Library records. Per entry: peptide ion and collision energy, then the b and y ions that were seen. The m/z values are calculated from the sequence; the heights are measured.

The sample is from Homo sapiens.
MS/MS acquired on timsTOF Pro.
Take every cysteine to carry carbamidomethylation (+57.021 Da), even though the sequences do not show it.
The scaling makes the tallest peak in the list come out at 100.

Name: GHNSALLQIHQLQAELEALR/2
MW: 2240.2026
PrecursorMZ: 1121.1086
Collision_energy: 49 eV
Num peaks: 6
288.20 60 y2
309.13 45 b3
359.24 43 y3
580.28 100 b6
801.45 24 y7
934.51 25 b9

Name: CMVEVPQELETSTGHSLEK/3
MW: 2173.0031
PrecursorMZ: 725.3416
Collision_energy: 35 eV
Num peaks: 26
292.08 58 b2
389.24 29 y3
391.15 77 b3
429.72 49 y8++
476.27 42 y4
480.24 78 y9++
520.19 100 b4
601.31 47 y11++
613.33 21 y5
619.26 56 b5
670.35 21 y6
716.31 21 b6
729.86 39 y13++
771.40 31 y7
778.38 86 y14++
827.92 44 y15++
844.37 38 b7
858.43 18 y8
892.44 36 y16++
941.97 48 y17++
959.48 51 y9
973.41 19 b8
1086.50 52 b9
1088.52 46 y10
1201.61 40 y11
1330.65 43 y12

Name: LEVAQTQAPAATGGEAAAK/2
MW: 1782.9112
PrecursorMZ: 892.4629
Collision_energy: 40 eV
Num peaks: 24
218.15 57 y2
243.13 49 b2
289.19 44 y3
342.20 54 b3
360.22 14 y4
413.24 44 b4
541.30 53 b5
546.29 17 y6
603.31 67 y7
642.35 34 b6
704.36 14 y8
770.40 29 b7
775.39 18 y9
841.44 47 b8
846.43 42 y10
938.49 8 b9
943.48 100 y11
1014.52 18 y12
1080.57 33 b11
1142.58 21 y13
1181.62 27 b12
1243.63 38 y14
1424.70 7 b15
1442.72 7 y16

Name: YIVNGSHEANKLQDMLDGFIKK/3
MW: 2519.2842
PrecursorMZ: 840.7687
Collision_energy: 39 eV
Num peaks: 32
275.21 59 y2
277.15 49 b2
376.22 59 b3
490.27 31 b4
547.29 13 b5
592.38 12 y5
597.81 12 y10++
607.30 48 b11++
634.32 40 b6
654.36 26 y11++
663.84 60 b12++
707.41 41 y6
727.87 100 b13++
810.94 57 y14++
820.49 60 y7
850.91 29 b15++
875.46 67 y15++
900.42 29 b8
907.45 26 b16++
943.99 86 y16++
951.53 57 y8
987.51 29 y17++
1066.56 29 y9
1067.01 55 b19++
1073.04 13 y19++
1085.50 79 b10
1122.58 42 y20++
1123.55 71 b20++
1179.12 48 y21++
1194.62 27 y10
1213.60 38 b11
1326.68 62 b12

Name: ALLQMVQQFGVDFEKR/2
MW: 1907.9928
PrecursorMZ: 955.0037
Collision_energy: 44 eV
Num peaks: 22
298.21 43 b3
303.21 53 y2
426.27 45 b4
432.26 55 y3
557.31 100 b5
579.32 37 y4
656.38 62 b6
694.35 35 y5
784.44 50 b7
793.42 23 y6
850.44 46 y7
912.50 41 b8
997.51 45 y8
1059.57 35 b9
1116.59 20 b10
1125.57 23 y9
1215.66 9 b11
1253.63 13 y10
1330.68 29 b12
1352.70 9 y11
1483.74 10 y12
1611.79 52 y13

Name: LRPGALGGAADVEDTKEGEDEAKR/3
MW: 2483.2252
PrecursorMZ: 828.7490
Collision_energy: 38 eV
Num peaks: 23
270.19 79 b2
303.21 57 y2
397.24 51 b9++
490.27 71 b11++
495.30 23 b5
503.29 27 y4
539.80 100 b12++
581.79 81 y10++
618.32 46 y5
661.84 43 b14++
703.82 73 y12++
747.36 26 y6
753.36 41 y13++
793.47 24 b9
804.38 27 y7
810.87 29 y14++
840.93 23 b17++
933.43 25 y8
979.53 69 b11
991.48 12 b20++
1056.00 27 b21++
1108.03 64 y22++
1277.60 11 y11

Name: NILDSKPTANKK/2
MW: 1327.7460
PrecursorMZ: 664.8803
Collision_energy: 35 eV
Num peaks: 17
228.13 41 b2
275.21 36 y2
341.22 57 b3
389.25 34 y3
456.25 52 b4
460.29 23 y4
543.28 22 b5
561.34 27 y5
658.39 100 y6
671.37 12 b6
768.43 44 b7
786.48 20 y7
873.52 47 y8
988.54 10 y9
1054.55 24 b10
1101.63 48 y10
1182.65 10 b11

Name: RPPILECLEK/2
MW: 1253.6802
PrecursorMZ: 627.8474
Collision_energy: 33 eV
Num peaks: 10
276.16 64 y2
389.24 100 y3
464.30 58 b4
549.27 54 y4
577.38 98 b5
678.31 44 y5
706.42 52 b6
866.46 43 b7
979.54 19 b8
1108.58 83 b9

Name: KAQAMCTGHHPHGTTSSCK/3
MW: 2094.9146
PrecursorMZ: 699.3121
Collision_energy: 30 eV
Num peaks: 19
439.20 46 y8++
481.21 59 y4
487.72 45 y9++
493.22 52 b9++
556.25 25 y10++
561.75 68 b10++
610.28 100 b11++
678.81 64 b12++
683.30 48 y6
690.31 25 b6
740.32 22 y7
848.38 37 b8
849.35 40 y15++
877.38 35 y8
948.90 89 y17++
974.44 52 y9
984.42 56 y18++
985.43 21 b9
1122.49 32 b10

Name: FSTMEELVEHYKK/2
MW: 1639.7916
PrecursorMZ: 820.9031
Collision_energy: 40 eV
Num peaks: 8
275.21 62 y2
438.27 35 y3
575.33 68 y4
704.37 85 y5
803.44 100 y6
1045.57 59 y8
1174.61 62 y9
1305.65 13 y10

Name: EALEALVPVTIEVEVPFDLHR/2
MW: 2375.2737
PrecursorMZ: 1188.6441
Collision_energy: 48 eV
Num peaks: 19
312.18 34 y2
314.17 28 b3
425.26 34 y3
443.21 35 b4
514.25 57 b5
540.29 40 y4
627.33 98 b6
726.40 100 b7
784.41 69 y6
823.46 26 b8
883.48 48 y7
1012.52 17 y8
1111.59 14 y9
1136.66 8 b11
1240.63 15 y10
1353.72 25 y11
1493.81 8 b14
1553.83 25 y13
1650.89 44 y14

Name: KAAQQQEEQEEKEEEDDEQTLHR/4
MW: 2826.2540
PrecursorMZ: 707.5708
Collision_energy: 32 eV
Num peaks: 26
271.18 38 b3
312.18 11 y2
328.18 72 b6++
425.26 64 y3
521.25 39 b9++
526.31 67 y4
527.29 59 b5
654.37 97 y5
655.35 47 b6
778.86 67 b13++
784.39 12 b7
829.37 28 y13++
893.89 77 y14++
898.44 60 y7
907.91 11 b15++
913.44 49 b8
957.92 86 y15++
1013.46 65 y8
1022.44 12 y16++
1022.93 56 b17++
1041.50 36 b9
1087.45 77 b18++
1142.51 100 y9
1150.99 74 y18++
1151.48 27 b19++
1258.55 32 b21++

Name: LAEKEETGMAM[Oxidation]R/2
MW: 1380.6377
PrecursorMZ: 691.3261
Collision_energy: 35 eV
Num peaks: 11
322.15 33 y2
393.19 27 y3
524.23 37 y4
571.31 86 b5
581.25 92 y5
682.30 100 y6
700.35 63 b6
801.40 18 b7
811.34 14 y7
940.39 14 y8
1068.48 37 y9

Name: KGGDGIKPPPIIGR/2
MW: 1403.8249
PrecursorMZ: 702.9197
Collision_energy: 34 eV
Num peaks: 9
358.17 32 b4
415.19 43 b5
528.28 23 b6
555.36 100 y5
652.41 42 y6
656.37 40 b7
749.47 62 y7
877.56 39 y8
1047.67 42 y10